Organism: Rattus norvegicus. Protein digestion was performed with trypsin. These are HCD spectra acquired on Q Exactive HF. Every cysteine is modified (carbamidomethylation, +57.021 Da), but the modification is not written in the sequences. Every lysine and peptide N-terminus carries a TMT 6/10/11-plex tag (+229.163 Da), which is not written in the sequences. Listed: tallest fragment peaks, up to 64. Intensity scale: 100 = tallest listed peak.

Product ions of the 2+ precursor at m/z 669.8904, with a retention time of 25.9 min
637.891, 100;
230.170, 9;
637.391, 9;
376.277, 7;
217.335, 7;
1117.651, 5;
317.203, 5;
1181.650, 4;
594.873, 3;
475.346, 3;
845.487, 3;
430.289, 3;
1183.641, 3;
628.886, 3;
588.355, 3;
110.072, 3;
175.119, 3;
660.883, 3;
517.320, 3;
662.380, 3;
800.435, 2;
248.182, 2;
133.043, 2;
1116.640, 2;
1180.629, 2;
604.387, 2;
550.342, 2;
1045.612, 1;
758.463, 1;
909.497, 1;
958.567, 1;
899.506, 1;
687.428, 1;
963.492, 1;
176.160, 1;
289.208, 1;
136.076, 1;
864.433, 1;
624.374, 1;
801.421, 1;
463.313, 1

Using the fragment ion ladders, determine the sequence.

With m/z 669.8904 and charge 2+, the precursor has a neutral mass of 1337.766 Da.

y ladder as read from the C-terminus, with water plus a proton (19.018) as the base:
y1 376.277: +357.259 = K(+229.16)
y2 475.346: +99.069 = V
y3 604.387: +129.041 = E
y? 909.497: +305.110 = an unassigned stretch
Gap from the last y ion to MH+: 429.28 = a mass that would fit L/I + S, or T + V, after taking off the terminal +229.16

b-ion series, N-terminus onward, starting at 1.007 (a proton):
b1 317.203: +316.196 = S with the terminal +229.16
b2 430.289: +113.086 = L/I
b3 517.320: +87.031 = S
b4 588.355: +71.035 = A
b6 864.433: +276.078 = a mass that would fit E + M(+15.99)
b7 963.492: +99.059 = V
Spacing between the final b ion and MH+ minus water: 357.27 = K(+229.16)

From b 588.355, y 604.387 and the neutral mass: 147.04 = M(+15.99)

SLSAM[+15.9949]EVK matches; calculated mass 1337.763 Da. The steps do not tell L from I, so the letters chosen there are not shown by the ladders.

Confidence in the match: 0.99
Peak annotations:
m/z 376.277: y(1)
m/z 475.346: y(2)
m/z 604.387: y(3)
m/z 909.497: y(6)
m/z 317.203: b(1)
m/z 430.289: b(2)
m/z 517.320: b(3)
m/z 588.355: b(4)
m/z 864.433: b(6)
m/z 963.492: b(7)
m/z 687.428: y(4)-CH4SO
m/z 758.463: y(5)-CH4SO
m/z 800.435: b(6)-CH4SO
m/z 899.506: b(7)-CH4SO
m/z 289.208: a(1)
m/z 637.891: prec-CH4SO^2+
m/z 660.883: prec-H2O^2+
m/z 230.170: whole tag